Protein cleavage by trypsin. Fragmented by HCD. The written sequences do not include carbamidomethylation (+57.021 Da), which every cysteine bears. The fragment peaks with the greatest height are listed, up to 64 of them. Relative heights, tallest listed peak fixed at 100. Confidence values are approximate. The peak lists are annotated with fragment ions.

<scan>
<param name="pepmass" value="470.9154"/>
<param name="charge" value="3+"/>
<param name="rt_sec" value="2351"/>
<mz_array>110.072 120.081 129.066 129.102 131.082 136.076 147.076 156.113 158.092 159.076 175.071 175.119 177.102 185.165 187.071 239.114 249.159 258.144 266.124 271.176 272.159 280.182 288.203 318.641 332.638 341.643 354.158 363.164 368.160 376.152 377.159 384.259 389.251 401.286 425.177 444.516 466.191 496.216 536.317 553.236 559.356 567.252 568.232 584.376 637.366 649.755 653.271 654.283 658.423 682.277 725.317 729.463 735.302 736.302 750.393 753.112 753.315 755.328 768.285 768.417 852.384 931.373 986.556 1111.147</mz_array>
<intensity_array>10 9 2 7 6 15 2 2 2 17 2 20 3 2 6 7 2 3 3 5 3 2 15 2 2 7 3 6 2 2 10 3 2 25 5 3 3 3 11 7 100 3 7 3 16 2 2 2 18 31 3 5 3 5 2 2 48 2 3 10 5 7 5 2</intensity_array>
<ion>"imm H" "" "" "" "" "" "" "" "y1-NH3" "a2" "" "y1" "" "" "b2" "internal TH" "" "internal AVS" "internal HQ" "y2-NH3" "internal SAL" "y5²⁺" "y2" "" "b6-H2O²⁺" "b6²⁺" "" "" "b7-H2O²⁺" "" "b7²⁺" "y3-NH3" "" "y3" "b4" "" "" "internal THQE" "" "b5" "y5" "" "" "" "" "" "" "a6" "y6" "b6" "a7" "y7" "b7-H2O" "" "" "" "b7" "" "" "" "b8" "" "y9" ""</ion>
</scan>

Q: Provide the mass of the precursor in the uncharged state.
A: The neutral mass is 1409.724 Da, from (m/z − 1.00728) × 3.

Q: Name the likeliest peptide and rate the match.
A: {"DATHQEAVSALLR": "secure"}